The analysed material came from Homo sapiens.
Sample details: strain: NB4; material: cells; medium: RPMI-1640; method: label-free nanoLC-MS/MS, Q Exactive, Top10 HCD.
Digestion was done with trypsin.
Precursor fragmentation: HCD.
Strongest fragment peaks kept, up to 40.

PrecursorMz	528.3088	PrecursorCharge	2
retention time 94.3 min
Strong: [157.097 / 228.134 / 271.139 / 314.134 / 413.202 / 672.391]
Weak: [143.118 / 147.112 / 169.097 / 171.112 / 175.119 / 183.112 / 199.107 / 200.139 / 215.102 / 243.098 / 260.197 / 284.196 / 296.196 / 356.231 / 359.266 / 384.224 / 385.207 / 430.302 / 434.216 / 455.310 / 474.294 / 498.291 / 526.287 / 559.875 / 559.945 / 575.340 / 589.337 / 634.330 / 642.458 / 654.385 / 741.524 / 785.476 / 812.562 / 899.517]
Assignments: 147.112 (y1 +K), 260.197 (y2 +L), 359.266 (y3 +V), 474.294 (y4 +D), 575.340 (y5 +T), 672.391 (y6 +P), 785.476 (y7 +I), 899.517 (y8 +N), 157.097 (b1 +(carb)-L), 271.139 (b2 +N), 384.224 (b3 +I), 654.385 (y6-H2O), 356.231 (a3), 171.112 (int(PT-CO)), 199.107 (int(PT)), 200.139 (int(NI-CO)), 215.102 (int(DV)), 228.134 (int(NI)), 314.134 (int(PTD)), 413.202 (int(PTDV)), 526.287 (int(PTDVL))
Top hit: (carb)-LNIPTDVLK 99%
Molecular formula: C47H82N12O15 | Precursor mass error: +0.7 ppm | Species: Homo sapiens